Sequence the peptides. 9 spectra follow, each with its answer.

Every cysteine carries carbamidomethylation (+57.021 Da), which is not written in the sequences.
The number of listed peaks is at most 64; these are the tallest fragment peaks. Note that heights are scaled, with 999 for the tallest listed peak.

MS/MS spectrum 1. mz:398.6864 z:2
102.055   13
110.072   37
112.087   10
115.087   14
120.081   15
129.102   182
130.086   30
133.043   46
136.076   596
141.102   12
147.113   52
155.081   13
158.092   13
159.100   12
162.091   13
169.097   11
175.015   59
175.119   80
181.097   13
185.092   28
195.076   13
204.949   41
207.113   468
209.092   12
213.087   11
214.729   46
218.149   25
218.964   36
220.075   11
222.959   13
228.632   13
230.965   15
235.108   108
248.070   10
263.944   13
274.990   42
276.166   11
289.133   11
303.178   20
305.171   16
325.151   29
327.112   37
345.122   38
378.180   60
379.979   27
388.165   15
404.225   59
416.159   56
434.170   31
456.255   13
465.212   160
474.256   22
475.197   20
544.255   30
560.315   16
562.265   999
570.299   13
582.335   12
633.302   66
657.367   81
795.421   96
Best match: YAPSCAK (very high)
Modified residues: only the fixed ones
Theoretical neutral mass: 795.3585 Da
Backbone bonds with an ion: 6 of 6
Residues the ladder does not order: none
Annotation:
102.055   13 [?]
110.072   37 [?]
112.087   10 [?]
115.087   14 [?]
120.081   15 [?]
129.102   182 [y1-H2O]
130.086   30 [y1-NH3]
133.043   46 [immonium C(cam)]
136.076   596 [immonium Y]
141.102   12 [internal-AP-CO]
147.113   52 [y1]
155.081   13 [?]
158.092   13 [?]
159.100   12 [?]
162.091   13 [?]
169.097   11 [internal-AP]
175.015   59 [?]
175.119   80 [?]
181.097   13 [?]
185.092   28 [internal-PS]
195.076   13 [?]
204.949   41 [?]
207.113   468 [a2]
209.092   12 [?]
213.087   11 [?]
214.729   46 [?]
218.149   25 [y2]
218.964   36 [?]
220.075   11 [internal-SC-CO]
222.959   13 [?]
228.632   13 [?]
230.965   15 [?]
235.108   108 [b2]
248.070   10 [internal-SC]
263.944   13 [?]
274.990   42 [?]
276.166   11 [?]
289.133   11 [?]
303.178   20 [?]
305.171   16 [?]
325.151   29 [?]
327.112   37 [internal-PSC-H2O]
345.122   38 [internal-PSC]
378.180   60 [y3]
379.979   27 [?]
388.165   15 [?]
404.225   59 [?]
416.159   56 [internal-APSC]
434.170   31 [?]
456.255   13 [?]
465.212   160 [y4]
474.256   22 [?]
475.197   20 [?]
544.255   30 [y5-H2O]
560.315   16 [?]
562.265   999 [y5]
570.299   13 [?]
582.335   12 [?]
633.302   66 [y6]
657.367   81 [?]
795.421   96 [?]

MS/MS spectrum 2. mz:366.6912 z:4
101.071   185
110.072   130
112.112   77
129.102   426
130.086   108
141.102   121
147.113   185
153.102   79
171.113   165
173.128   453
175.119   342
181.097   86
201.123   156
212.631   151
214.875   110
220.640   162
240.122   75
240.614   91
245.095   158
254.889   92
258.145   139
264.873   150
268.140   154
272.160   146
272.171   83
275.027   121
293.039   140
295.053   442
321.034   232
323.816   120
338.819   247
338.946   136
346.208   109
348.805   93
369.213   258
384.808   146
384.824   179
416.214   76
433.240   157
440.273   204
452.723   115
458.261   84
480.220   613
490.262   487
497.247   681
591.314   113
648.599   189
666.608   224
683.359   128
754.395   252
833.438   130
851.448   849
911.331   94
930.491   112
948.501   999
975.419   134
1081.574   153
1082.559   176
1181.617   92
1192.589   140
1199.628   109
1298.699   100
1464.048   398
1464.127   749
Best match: TVAPM[Oxidation]PPAQDHKR (very high)
Modified residues: oxidation on M5
Theoretical neutral mass: 1462.7351 Da
Backbone bonds with an ion: 9 of 12
Residues the ladder does not order: T1-V2, Q9-D10, H11-K12
Annotation:
101.071   185 [immonium Q]
110.072   130 [immonium H]
112.112   77 [?]
129.102   426 [?]
130.086   108 [?]
141.102   121 [?]
147.113   185 [?]
153.102   79 [?]
171.113   165 [?]
173.128   453 [a2]
175.119   342 [y1]
181.097   86 [?]
201.123   156 [b2]
212.631   151 [?]
214.875   110 [?]
220.640   162 [y3++]
240.122   75 [?]
240.614   91 [?]
245.095   158 [?]
254.889   92 [?]
258.145   139 [?]
264.873   150 [?]
268.140   154 [?]
272.160   146 [b3]
272.171   83 [?]
275.027   121 [?]
293.039   140 [?]
295.053   442 [?]
321.034   232 [?]
323.816   120 [?]
338.819   247 [?]
338.946   136 [?]
346.208   109 [?]
348.805   93 [?]
369.213   258 [b4]
384.808   146 [?]
384.824   179 [?]
416.214   76 [?]
433.240   157 [?]
440.273   204 [y3]
452.723   115 [?]
458.261   84 [?]
480.220   613 [?]
490.262   487 [?]
497.247   681 [?]
591.314   113 [?]
648.599   189 [?]
666.608   224 [?]
683.359   128 [y5]
754.395   252 [y6]
833.438   130 [y7-H2O]
851.448   849 [y7]
911.331   94 [?]
930.491   112 [y8-H2O]
948.501   999 [y8]
975.419   134 [?]
1081.574   153 [?]
1082.559   176 [?]
1181.617   92 [?]
1192.589   140 [y10]
1199.628   109 [y11-CH4SO]
1298.699   100 [y12-CH4SO]
1464.048   398 [?]
1464.127   749 [?]

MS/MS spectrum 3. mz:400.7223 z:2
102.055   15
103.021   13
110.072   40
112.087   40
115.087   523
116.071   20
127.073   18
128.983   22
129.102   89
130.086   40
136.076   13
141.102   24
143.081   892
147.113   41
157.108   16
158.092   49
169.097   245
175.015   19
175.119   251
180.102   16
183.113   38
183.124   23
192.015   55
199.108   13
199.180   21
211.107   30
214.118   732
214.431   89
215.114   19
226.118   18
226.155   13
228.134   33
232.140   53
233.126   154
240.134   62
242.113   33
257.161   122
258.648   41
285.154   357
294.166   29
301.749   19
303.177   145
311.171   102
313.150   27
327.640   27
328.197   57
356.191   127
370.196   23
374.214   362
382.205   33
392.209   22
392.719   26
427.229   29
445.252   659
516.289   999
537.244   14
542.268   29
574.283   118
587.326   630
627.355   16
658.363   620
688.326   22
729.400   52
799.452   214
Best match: AAAAVQGGR (very high)
Modified residues: none
Theoretical neutral mass: 799.4300 Da
Backbone bonds with an ion: 6 of 8
Residues the ladder does not order: V5-G7
Annotation:
102.055   15 [?]
103.021   13 [?]
110.072   40 [?]
112.087   40 [immonium R-NH3]
115.087   523 [a2]
116.071   20 [?]
127.073   18 [?]
128.983   22 [?]
129.102   89 [?]
130.086   40 [?]
136.076   13 [?]
141.102   24 [?]
143.081   892 [b2]
147.113   41 [?]
157.108   16 [y1-H2O]
158.092   49 [y1-NH3]
169.097   245 [?]
175.015   19 [?]
175.119   251 [y1]
180.102   16 [?]
183.113   38 [?]
183.124   23 [?]
192.015   55 [?]
199.108   13 [?]
199.180   21 [?]
211.107   30 [?]
214.118   732 [b3]
214.431   89 [?]
215.114   19 [y2-NH3]
226.118   18 [?]
226.155   13 [?]
228.134   33 [internal-VQ]
232.140   53 [y2]
233.126   154 [?]
240.134   62 [?]
242.113   33 [?]
257.161   122 [a4]
258.648   41 [y5++]
285.154   357 [b4]
294.166   29 [y6++]
301.749   19 [?]
303.177   145 [?]
311.171   102 [?]
313.150   27 [?]
327.640   27 [?]
328.197   57 [?]
356.191   127 [internal-AVQG]
370.196   23 [?]
374.214   362 [?]
382.205   33 [?]
392.209   22 [parent-NH3++]
392.719   26 [?]
427.229   29 [?]
445.252   659 [?]
516.289   999 [y5]
537.244   14 [?]
542.268   29 [?]
574.283   118 [?]
587.326   630 [y6]
627.355   16 [?]
658.363   620 [y7]
688.326   22 [?]
729.400   52 [y8]
799.452   214 [?]

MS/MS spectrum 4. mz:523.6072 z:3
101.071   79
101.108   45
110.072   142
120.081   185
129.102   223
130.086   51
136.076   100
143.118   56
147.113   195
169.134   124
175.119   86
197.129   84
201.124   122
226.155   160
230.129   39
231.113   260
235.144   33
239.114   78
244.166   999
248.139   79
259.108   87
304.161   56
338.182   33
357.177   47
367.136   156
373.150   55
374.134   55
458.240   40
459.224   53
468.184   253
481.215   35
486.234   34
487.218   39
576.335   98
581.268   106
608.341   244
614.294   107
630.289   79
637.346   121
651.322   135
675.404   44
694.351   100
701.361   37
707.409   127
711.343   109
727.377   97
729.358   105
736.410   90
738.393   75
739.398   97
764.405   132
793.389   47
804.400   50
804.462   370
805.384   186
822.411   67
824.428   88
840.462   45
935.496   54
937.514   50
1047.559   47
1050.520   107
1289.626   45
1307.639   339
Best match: QFDIQLLTHNDPK (high)
Modified residues: none
Theoretical neutral mass: 1567.7995 Da
Backbone bonds with an ion: 5 of 12
Residues the ladder does not order: Q1-Q5, T8-D11
Annotation:
101.071   79 [a1]
101.108   45 [immonium K]
110.072   142 [immonium H]
120.081   185 [immonium F]
129.102   223 [y1-H2O]
130.086   51 [y1-NH3]
136.076   100 [?]
143.118   56 [?]
147.113   195 [y1]
169.134   124 [?]
175.119   86 [?]
197.129   84 [?]
201.124   122 [?]
226.155   160 [y2-H2O]
230.129   39 [?]
231.113   260 [?]
235.144   33 [?]
239.114   78 [?]
244.166   999 [y2]
248.139   79 [a2]
259.108   87 [b2-NH3]
304.161   56 [?]
338.182   33 [?]
357.177   47 [internal-DIQ]
367.136   156 [internal-HND]
373.150   55 [b3-H2O]
374.134   55 [b3-NH3]
458.240   40 [?]
459.224   53 [?]
468.184   253 [internal-THND]
481.215   35 [?]
486.234   34 [b4-H2O]
487.218   39 [b4-NH3]
576.335   98 [?]
581.268   106 [?]
608.341   244 [?]
614.294   107 [b5-H2O]
630.289   79 [?]
637.346   121 [?]
651.322   135 [?]
675.404   44 [?]
694.351   100 [?]
701.361   37 [?]
707.409   127 [?]
711.343   109 [y6]
727.377   97 [b6-H2O]
729.358   105 [?]
736.410   90 [?]
738.393   75 [?]
739.398   97 [?]
764.405   132 [?]
793.389   47 [?]
804.400   50 [?]
804.462   370 [?]
805.384   186 [?]
822.411   67 [?]
824.428   88 [y7]
840.462   45 [b7-H2O]
935.496   54 [?]
937.514   50 [y8]
1047.559   47 [y9-H2O]
1050.520   107 [?]
1289.626   45 [?]
1307.639   339 [b11-H2O]

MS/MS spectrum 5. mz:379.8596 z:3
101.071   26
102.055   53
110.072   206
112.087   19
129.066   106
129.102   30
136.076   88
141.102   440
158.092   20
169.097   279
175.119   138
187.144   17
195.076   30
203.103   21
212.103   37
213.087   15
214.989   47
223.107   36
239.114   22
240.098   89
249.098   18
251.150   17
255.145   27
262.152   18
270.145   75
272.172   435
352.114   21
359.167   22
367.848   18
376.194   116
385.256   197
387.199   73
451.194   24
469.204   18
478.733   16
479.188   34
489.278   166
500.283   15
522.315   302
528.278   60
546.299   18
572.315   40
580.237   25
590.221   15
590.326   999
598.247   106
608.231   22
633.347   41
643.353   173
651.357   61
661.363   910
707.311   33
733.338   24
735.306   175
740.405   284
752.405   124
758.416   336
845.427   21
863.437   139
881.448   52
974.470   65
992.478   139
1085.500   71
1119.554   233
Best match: QQETEHIPR (very high)
Modified residues: none
Theoretical neutral mass: 1136.5574 Da
Backbone bonds with an ion: 7 of 8
Residues the ladder does not order: none
Annotation:
101.071   26 [a1]
102.055   53 [immonium E]
110.072   206 [immonium H]
112.087   19 [immonium R-NH3]
129.066   106 [?]
129.102   30 [?]
136.076   88 [?]
141.102   440 [?]
158.092   20 [y1-NH3]
169.097   279 [?]
175.119   138 [y1]
187.144   17 [?]
195.076   30 [?]
203.103   21 [?]
212.103   37 [?]
213.087   15 [?]
214.989   47 [?]
223.107   36 [?]
239.114   22 [b2-H2O]
240.098   89 [b2-NH3]
249.098   18 [?]
251.150   17 [?]
255.145   27 [y2-NH3]
262.152   18 [?]
270.145   75 [?]
272.172   435 [y2]
352.114   21 [?]
359.167   22 [?]
367.848   18 [?]
376.194   116 [?]
385.256   197 [y3]
387.199   73 [?]
451.194   24 [?]
469.204   18 [b4-H2O]
478.733   16 [?]
479.188   34 [?]
489.278   166 [?]
500.283   15 [?]
522.315   302 [y4]
528.278   60 [?]
546.299   18 [?]
572.315   40 [?]
580.237   25 [?]
590.221   15 [?]
590.326   999 [?]
598.247   106 [b5-H2O]
608.231   22 [?]
633.347   41 [y5-H2O]
643.353   173 [?]
651.357   61 [y5]
661.363   910 [?]
707.311   33 [?]
733.338   24 [?]
735.306   175 [b6-H2O]
740.405   284 [?]
752.405   124 [y6]
758.416   336 [?]
845.427   21 [?]
863.437   139 [y7-H2O]
881.448   52 [y7]
974.470   65 [?]
992.478   139 [y8-NH3]
1085.500   71 [?]
1119.554   233 [?]

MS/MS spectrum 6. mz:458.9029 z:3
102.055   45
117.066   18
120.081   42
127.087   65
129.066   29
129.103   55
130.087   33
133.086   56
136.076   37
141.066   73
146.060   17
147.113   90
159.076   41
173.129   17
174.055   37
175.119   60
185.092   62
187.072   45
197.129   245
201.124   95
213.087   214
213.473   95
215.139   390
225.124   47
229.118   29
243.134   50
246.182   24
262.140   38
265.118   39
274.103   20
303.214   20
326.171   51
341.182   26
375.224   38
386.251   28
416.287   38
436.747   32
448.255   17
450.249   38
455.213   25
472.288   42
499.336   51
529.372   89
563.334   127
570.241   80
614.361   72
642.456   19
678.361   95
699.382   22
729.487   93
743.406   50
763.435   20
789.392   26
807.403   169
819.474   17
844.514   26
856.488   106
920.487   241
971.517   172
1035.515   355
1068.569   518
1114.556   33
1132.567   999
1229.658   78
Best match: ELPDLEDLM[Oxidation]KR (very high)
Modified residues: oxidation on M9
Theoretical neutral mass: 1373.6861 Da
Backbone bonds with an ion: 9 of 10
Residues the ladder does not order: E1-L2
Annotation:
102.055   45 [a1]
117.066   18 [?]
120.081   42 [?]
127.087   65 [?]
129.066   29 [?]
129.103   55 [?]
130.087   33 [?]
133.086   56 [?]
136.076   37 [?]
141.066   73 [?]
146.060   17 [?]
147.113   90 [?]
159.076   41 [?]
173.129   17 [?]
174.055   37 [?]
175.119   60 [y1]
185.092   62 [internal-PD-CO]
187.072   45 [?]
197.129   245 [?]
201.124   95 [internal-DL-CO]
213.087   214 [internal-PD]
213.473   95 [?]
215.139   390 [a2]
225.124   47 [b2-H2O]
229.118   29 [internal-DL]
243.134   50 [b2]
246.182   24 [?]
262.140   38 [?]
265.118   39 [?]
274.103   20 [?]
303.214   20 [y2]
326.171   51 [internal-LPD]
341.182   26 [?]
375.224   38 [?]
386.251   28 [y3-CH4SO]
416.287   38 [?]
436.747   32 [?]
448.255   17 [?]
450.249   38 [y3]
455.213   25 [b4]
472.288   42 [?]
499.336   51 [y4-CH4SO]
529.372   89 [?]
563.334   127 [y4]
570.241   80 [internal-PDLED]
614.361   72 [y5-CH4SO]
642.456   19 [?]
678.361   95 [y5]
699.382   22 [?]
729.487   93 [?]
743.406   50 [y6-CH4SO]
763.435   20 [?]
789.392   26 [y6-H2O]
807.403   169 [y6]
819.474   17 [?]
844.514   26 [?]
856.488   106 [y7-CH4SO]
920.487   241 [y7]
971.517   172 [y8-CH4SO]
1035.515   355 [y8]
1068.569   518 [y9-CH4SO]
1114.556   33 [y9-H2O]
1132.567   999 [y9]
1229.658   78 [?]

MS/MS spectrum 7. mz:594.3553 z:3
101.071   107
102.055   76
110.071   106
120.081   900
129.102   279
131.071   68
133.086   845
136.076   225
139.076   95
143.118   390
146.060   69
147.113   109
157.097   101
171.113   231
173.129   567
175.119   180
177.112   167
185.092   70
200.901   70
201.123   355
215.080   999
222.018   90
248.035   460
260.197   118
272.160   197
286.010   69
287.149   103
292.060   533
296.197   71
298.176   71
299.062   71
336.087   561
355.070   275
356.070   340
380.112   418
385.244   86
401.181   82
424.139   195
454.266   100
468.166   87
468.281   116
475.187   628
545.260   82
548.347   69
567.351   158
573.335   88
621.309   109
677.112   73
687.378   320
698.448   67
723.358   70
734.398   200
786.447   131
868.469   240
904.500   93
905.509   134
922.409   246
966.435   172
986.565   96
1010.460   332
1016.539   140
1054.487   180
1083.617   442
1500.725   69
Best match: TVAVTIIPSIVNANQIK (very high)
Modified residues: none
Theoretical neutral mass: 1780.0458 Da
Backbone bonds with an ion: 9 of 16
Residues the ladder does not order: T1-V2, V4-I7, S9-I10, A13-Q15
Annotation:
101.071   107 [immonium Q]
102.055   76 [?]
110.071   106 [?]
120.081   900 [?]
129.102   279 [y1-H2O]
131.071   68 [?]
133.086   845 [?]
136.076   225 [?]
139.076   95 [?]
143.118   390 [?]
146.060   69 [?]
147.113   109 [y1]
157.097   101 [?]
171.113   231 [?]
173.129   567 [a2]
175.119   180 [?]
177.112   167 [?]
185.092   70 [?]
200.901   70 [?]
201.123   355 [b2]
215.080   999 [?]
222.018   90 [?]
248.035   460 [?]
260.197   118 [y2]
272.160   197 [b3]
286.010   69 [?]
287.149   103 [?]
292.060   533 [?]
296.197   71 [?]
298.176   71 [?]
299.062   71 [?]
336.087   561 [?]
355.070   275 [?]
356.070   340 [?]
380.112   418 [?]
385.244   86 [?]
401.181   82 [?]
424.139   195 [?]
454.266   100 [b5-H2O]
468.166   87 [?]
468.281   116 [?]
475.187   628 [?]
545.260   82 [?]
548.347   69 [?]
567.351   158 [b6-H2O]
573.335   88 [y5]
621.309   109 [?]
677.112   73 [?]
687.378   320 [y6]
698.448   67 [b7]
723.358   70 [?]
734.398   200 [?]
786.447   131 [y7]
868.469   240 [?]
904.500   93 [?]
905.509   134 [?]
922.409   246 [?]
966.435   172 [?]
986.565   96 [y9]
1010.460   332 [?]
1016.539   140 [?]
1054.487   180 [?]
1083.617   442 [y10]
1500.725   69 [?]

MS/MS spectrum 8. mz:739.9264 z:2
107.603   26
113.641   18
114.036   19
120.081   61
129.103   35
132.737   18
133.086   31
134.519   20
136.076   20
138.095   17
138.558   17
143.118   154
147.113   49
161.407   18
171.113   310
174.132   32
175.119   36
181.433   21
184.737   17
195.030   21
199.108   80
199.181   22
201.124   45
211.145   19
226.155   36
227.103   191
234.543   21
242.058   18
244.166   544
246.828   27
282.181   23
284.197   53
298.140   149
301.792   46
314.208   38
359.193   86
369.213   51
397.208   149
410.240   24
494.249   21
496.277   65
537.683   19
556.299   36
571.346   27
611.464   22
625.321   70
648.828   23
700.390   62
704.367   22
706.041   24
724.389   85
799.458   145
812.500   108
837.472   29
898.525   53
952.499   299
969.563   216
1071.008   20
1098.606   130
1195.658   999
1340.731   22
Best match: AVIPEAVVEVLDPK (very high)
Modified residues: none
Theoretical neutral mass: 1477.8392 Da
Backbone bonds with an ion: 11 of 13
Residues the ladder does not order: A1-V2, V10-L11
Annotation:
107.603   26 [?]
113.641   18 [?]
114.036   19 [?]
120.081   61 [?]
129.103   35 [y1-H2O]
132.737   18 [?]
133.086   31 [?]
134.519   20 [?]
136.076   20 [?]
138.095   17 [?]
138.558   17 [?]
143.118   154 [a2]
147.113   49 [y1]
161.407   18 [?]
171.113   310 [b2]
174.132   32 [?]
175.119   36 [?]
181.433   21 [?]
184.737   17 [?]
195.030   21 [?]
199.108   80 [internal-PE-CO]
199.181   22 [?]
201.124   45 [?]
211.145   19 [internal-IP]
226.155   36 [y2-H2O]
227.103   191 [internal-PE]
234.543   21 [?]
242.058   18 [?]
244.166   544 [y2]
246.828   27 [?]
282.181   23 [?]
284.197   53 [b3]
298.140   149 [internal-PEA]
301.792   46 [?]
314.208   38 [?]
359.193   86 [y3]
369.213   51 [?]
397.208   149 [internal-PEAV]
410.240   24 [?]
494.249   21 [?]
496.277   65 [internal-PEAVV]
537.683   19 [?]
556.299   36 [?]
571.346   27 [y5]
611.464   22 [?]
625.321   70 [internal-PEAVVE]
648.828   23 [?]
700.390   62 [y6]
704.367   22 [?]
706.041   24 [?]
724.389   85 [?]
799.458   145 [y7]
812.500   108 [?]
837.472   29 [?]
898.525   53 [y8]
952.499   299 [?]
969.563   216 [y9]
1071.008   20 [?]
1098.606   130 [y10]
1195.658   999 [y11]
1340.731   22 [?]

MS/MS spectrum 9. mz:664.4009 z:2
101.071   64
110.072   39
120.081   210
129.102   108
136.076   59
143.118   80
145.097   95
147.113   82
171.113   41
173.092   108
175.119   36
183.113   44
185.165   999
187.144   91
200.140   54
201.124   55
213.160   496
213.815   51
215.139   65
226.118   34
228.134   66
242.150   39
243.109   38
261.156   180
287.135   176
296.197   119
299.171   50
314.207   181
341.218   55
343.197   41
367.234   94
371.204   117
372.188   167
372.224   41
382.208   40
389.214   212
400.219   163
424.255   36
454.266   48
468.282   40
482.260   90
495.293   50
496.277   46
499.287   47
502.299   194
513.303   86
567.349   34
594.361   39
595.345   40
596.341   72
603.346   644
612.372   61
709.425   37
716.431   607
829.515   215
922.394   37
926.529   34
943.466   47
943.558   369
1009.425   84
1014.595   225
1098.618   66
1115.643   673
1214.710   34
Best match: LVTANLITIQNK (very high)
Modified residues: none
Theoretical neutral mass: 1326.7871 Da
Backbone bonds with an ion: 11 of 11
Residues the ladder does not order: none
Annotation:
101.071   64 [immonium Q]
110.072   39 [?]
120.081   210 [?]
129.102   108 [y1-H2O]
136.076   59 [?]
143.118   80 [?]
145.097   95 [internal-TA-CO]
147.113   82 [y1]
171.113   41 [?]
173.092   108 [internal-TA]
175.119   36 [?]
183.113   44 [internal-VT-H2O]
185.165   999 [a2]
187.144   91 [internal-IT-CO]
200.140   54 [internal-NL-CO]
201.124   55 [internal-VT]
213.160   496 [b2]
213.815   51 [?]
215.139   65 [internal-IT]
226.118   34 [?]
228.134   66 [internal-NL]
242.150   39 [internal-IQ]
243.109   38 [internal-QN]
261.156   180 [y2]
287.135   176 [internal-TAN]
296.197   119 [b3-H2O]
299.171   50 [internal-ANL]
314.207   181 [b3]
341.218   55 [internal-NLI]
343.197   41 [internal-TIQ]
367.234   94 [b4-H2O]
371.204   117 [y3-H2O]
372.188   167 [y3-NH3]
372.224   41 [?]
382.208   40 [?]
389.214   212 [y3]
400.219   163 [internal-TANL]
424.255   36 [?]
454.266   48 [?]
468.282   40 [?]
482.260   90 [b5-NH3]
495.293   50 [?]
496.277   46 [?]
499.287   47 [b5]
502.299   194 [y4]
513.303   86 [?]
567.349   34 [?]
594.361   39 [b6-H2O]
595.345   40 [b6-NH3]
596.341   72 [?]
603.346   644 [y5]
612.372   61 [b6]
709.425   37 [?]
716.431   607 [y6]
829.515   215 [y7]
922.394   37 [?]
926.529   34 [y8-NH3]
943.466   47 [?]
943.558   369 [y8]
1009.425   84 [?]
1014.595   225 [y9]
1098.618   66 [y10-NH3]
1115.643   673 [y10]
1214.710   34 [y11]

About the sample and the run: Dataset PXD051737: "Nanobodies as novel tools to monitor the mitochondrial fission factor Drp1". This one is from Homo sapiens. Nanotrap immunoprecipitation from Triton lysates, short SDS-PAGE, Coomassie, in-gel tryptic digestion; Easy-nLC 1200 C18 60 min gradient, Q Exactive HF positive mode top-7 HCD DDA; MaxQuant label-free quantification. Cleavage enzyme: trypsin. Note that the instrument was Q Exactive HF. Processing: isotope clusters collapsed and converted to charge 1; other peaks left as measured.